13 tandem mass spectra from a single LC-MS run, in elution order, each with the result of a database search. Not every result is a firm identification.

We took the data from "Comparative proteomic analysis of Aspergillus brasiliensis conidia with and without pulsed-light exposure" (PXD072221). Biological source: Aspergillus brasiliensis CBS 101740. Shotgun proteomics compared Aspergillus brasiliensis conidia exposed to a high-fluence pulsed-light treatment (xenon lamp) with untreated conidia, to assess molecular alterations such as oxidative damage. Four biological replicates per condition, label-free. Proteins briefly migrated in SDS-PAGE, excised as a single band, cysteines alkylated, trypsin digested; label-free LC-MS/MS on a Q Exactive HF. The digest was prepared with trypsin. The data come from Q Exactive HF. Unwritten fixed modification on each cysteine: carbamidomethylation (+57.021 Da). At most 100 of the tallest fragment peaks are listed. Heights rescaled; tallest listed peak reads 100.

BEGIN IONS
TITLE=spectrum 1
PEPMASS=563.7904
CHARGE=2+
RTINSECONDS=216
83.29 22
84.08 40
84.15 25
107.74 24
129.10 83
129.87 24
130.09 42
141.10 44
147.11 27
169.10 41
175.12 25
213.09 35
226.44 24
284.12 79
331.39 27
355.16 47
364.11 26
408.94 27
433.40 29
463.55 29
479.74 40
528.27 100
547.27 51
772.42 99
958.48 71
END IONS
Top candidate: APDAPKPSSEK
Estimated probability: 99%
Other candidates: n/a
Modifications: none
Precursor error: -0.3 ppm
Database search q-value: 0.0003
Fragment matches: imm. K-NH3 at 84.08; y1-H2O at 129.10; y1-NH3 at 130.09; a2 at 141.10; y1 at 147.11; b2 at 169.10; internal PD at 213.09; b3 at 284.12; b4 at 355.16; y9^2+ at 479.74; y10^2+ at 528.27; y5 at 547.27; y7 at 772.42; y9 at 958.48

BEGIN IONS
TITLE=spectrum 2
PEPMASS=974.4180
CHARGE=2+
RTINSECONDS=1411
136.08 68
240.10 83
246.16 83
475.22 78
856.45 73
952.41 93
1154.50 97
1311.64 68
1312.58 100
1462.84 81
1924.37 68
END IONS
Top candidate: EQYTNGTTTGAYADGGDAR
Estimated probability: 90%
Other candidates: n/a
Modifications: none
Precursor error: -1.4 ppm
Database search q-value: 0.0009
Fragment matches: imm. Y at 136.08; b2-H2O at 240.10; y2 at 246.16; y5 at 475.22; y10 at 952.41; y12 at 1154.50; y14 at 1312.58

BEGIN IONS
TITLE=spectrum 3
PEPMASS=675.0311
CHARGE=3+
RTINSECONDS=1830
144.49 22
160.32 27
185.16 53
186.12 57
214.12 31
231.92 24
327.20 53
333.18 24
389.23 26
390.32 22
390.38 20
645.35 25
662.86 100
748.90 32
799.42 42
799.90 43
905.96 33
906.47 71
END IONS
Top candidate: IVNVTGDPIDERGPVKADK
Estimated probability: 90%
Other candidates: n/a
Modifications: none
Precursor error: -1.5 ppm
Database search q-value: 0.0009
Fragment matches: a2 at 185.16; internal VN-CO at 186.12; internal VN at 214.12; b3 at 327.20; y3 at 333.18; y12^2+ at 662.86; y14^2+ at 748.90; y15^2+ at 799.42; y17^2+ at 905.96

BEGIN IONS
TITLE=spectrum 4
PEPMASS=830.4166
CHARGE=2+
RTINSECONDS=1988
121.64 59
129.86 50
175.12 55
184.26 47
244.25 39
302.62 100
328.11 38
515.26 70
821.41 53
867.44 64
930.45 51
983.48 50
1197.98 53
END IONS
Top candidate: FGVLNFDHSKPQDR
Estimated probability: 90%
Other candidates: n/a
Modifications: none
Precursor error: +1.3 ppm
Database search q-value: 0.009
Fragment matches: y1 at 175.12; y4 at 515.26; p-H2O^2+ at 821.41; y7 at 867.44; b8 at 930.45

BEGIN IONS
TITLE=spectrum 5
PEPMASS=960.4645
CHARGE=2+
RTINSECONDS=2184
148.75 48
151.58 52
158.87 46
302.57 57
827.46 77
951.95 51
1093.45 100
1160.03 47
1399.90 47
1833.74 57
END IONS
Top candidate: NSGGGSQFSRDPLNLENK
Estimated probability: 60%
Other candidates: n/a
Fragment matches: y7 at 827.46; p-NH3^2+ at 951.95; b11 at 1093.45

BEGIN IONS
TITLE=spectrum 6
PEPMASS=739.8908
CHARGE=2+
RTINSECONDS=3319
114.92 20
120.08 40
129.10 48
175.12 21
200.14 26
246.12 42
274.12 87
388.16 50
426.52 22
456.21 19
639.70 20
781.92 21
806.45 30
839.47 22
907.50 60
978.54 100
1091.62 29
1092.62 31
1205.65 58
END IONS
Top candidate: SWNLATLNEFRK
Estimated probability: 90%
Other candidates: n/a
Modifications: none
Precursor error: -0.5 ppm
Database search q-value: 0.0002
Fragment matches: imm. F at 120.08; y1-H2O at 129.10; a2 at 246.12; b2 at 274.12; b3 at 388.16; y6 at 806.45; y7 at 907.50; y8 at 978.54; y9 at 1091.62; y9 M+1 at 1092.62; y10 at 1205.65

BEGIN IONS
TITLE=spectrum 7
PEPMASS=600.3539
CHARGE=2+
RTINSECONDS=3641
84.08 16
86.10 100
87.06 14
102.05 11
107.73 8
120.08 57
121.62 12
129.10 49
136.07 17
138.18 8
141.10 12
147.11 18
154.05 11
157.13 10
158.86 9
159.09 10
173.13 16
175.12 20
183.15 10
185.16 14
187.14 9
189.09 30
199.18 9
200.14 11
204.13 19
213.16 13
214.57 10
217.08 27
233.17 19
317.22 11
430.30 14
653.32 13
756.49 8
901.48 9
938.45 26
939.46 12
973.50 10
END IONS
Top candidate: SENINLVLLGK
Estimated probability: 99%
Other candidates: n/a
Modifications: none
Precursor error: +0.9 ppm
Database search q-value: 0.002
Fragment matches: imm. K-NH3 at 84.08; imm. L/I at 86.10; imm. N at 87.06; imm. E at 102.05; y1-H2O at 129.10; y1 at 147.11; a2 at 189.09; y2 at 204.13; b2 at 217.08; y3 at 317.22; y4 at 430.30; b6-H2O at 653.32; y7 at 756.49

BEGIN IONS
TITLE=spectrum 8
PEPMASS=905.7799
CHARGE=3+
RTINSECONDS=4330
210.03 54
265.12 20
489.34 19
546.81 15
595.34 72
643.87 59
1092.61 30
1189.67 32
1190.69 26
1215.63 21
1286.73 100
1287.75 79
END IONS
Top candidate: LSDESFETYEIDPPPYTLEITKK
Estimated probability: 60%
Other candidates: n/a
Fragment matches: internal TY at 265.12; y4 at 489.34; y9^2+ at 546.81; y10^2+ at 595.34; y11^2+ at 643.87; y9 at 1092.61; y10 at 1189.67; y11 at 1286.73

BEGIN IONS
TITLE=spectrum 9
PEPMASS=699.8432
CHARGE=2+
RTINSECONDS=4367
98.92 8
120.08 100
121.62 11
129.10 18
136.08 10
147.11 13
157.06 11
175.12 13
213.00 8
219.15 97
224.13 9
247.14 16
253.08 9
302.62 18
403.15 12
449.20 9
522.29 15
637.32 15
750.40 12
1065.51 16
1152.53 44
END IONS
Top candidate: FVSDEAIDFLDK
Estimated probability: 99%
Other candidates: n/a
Modifications: none
Precursor error: +0.3 ppm
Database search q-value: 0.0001
Fragment matches: imm. F at 120.08; y1-H2O at 129.10; y1 at 147.11; a2 at 219.15; b2 at 247.14; internal SDEA at 403.15; b4 at 449.20; y4 at 522.29; y5 at 637.32; y6 at 750.40; y9 at 1065.51; y10 at 1152.53

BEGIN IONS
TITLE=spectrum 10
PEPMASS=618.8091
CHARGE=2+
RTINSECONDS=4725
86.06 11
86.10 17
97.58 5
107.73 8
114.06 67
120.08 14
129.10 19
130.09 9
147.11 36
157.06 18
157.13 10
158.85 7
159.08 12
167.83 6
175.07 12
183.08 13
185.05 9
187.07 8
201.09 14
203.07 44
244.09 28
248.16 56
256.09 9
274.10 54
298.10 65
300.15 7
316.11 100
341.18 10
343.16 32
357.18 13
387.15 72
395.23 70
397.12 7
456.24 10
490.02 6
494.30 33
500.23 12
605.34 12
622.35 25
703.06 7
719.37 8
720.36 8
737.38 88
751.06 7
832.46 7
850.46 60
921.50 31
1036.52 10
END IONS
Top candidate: AEDIDVVFNSK
Estimated probability: 90%
Other candidates: n/a
Modifications: none
Precursor error: +0.2 ppm
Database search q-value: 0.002
Fragment matches: imm. L/I at 86.10; imm. F at 120.08; y1-H2O at 129.10; y1-NH3 at 130.09; y1 at 147.11; b2-H2O at 183.08; b2 at 201.09; b3-H2O at 298.10; b3 at 316.11; y8 at 921.50; y9 at 1036.52

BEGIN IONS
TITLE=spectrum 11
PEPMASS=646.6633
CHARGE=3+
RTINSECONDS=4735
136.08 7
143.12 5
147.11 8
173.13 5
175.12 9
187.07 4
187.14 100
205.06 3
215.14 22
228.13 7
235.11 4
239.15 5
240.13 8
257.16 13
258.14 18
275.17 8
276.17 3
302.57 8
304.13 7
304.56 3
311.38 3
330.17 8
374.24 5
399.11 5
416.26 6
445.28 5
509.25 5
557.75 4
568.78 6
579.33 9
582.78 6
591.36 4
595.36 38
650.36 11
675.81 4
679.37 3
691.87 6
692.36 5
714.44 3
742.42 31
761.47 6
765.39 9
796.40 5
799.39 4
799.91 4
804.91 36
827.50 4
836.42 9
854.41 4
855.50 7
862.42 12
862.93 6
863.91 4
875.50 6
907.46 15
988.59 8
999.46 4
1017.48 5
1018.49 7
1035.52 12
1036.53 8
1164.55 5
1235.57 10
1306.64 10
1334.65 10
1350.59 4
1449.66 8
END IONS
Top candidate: TLDPEVRDWFSFAVQK
Estimated probability: 99%
Other candidates: n/a
Modifications: none
Precursor error: -0.1 ppm
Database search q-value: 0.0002
Fragment matches: y1 at 147.11; a2 at 187.14; b2 at 215.14; y2-H2O at 257.16; y2-NH3 at 258.14; y2 at 275.17; b3 at 330.17; y3 at 374.24; y4 at 445.28; y6 at 679.37; y11^2+ at 691.87; y13-NH3^2+ at 796.40; y13^2+ at 804.91; y14^2+ at 862.42

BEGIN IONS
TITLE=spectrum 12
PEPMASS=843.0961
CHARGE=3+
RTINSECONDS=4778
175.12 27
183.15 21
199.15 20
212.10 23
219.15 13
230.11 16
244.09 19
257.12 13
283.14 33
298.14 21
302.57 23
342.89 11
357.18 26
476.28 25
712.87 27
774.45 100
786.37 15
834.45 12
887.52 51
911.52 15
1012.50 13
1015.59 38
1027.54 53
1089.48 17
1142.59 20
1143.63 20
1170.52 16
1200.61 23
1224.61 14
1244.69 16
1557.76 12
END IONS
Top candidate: QDLPNAM[Oxidation]SPAEITQQLGLQSLTR
Estimated probability: 90%
Other candidates: n/a
Modifications: oxidation on M7
Precursor error: -3.3 ppm
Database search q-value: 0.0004
Fragment matches: y1 at 175.12; internal PN at 212.10; internal TQ at 230.11; b2 at 244.09; internal QQ at 257.12; internal PNA at 283.14; internal PAE at 298.14; b3 at 357.18; y4 at 476.28; y7 at 774.45; y8 at 887.52; y9 at 1015.59; y21^2+ at 1142.59; y10 at 1143.63; b11 at 1170.52; y11 at 1244.69

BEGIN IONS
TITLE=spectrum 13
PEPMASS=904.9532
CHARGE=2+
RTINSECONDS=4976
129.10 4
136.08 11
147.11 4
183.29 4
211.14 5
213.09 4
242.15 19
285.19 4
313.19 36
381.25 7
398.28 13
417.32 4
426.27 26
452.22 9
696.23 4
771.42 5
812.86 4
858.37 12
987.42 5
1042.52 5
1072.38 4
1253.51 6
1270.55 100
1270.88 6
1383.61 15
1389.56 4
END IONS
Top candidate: GLAAIIPWEGFSDYNR
Estimated probability: 90%
Other candidates: n/a
Modifications: none
Precursor error: +1.4 ppm
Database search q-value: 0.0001
Fragment matches: imm. Y at 136.08; internal IP at 211.14; b3 at 242.15; a4 at 285.19; b4 at 313.19; a5 at 398.28; b5 at 426.27; y3 at 452.22; y7 at 858.37; y8 at 987.42; y10-NH3 at 1253.51; y10 at 1270.55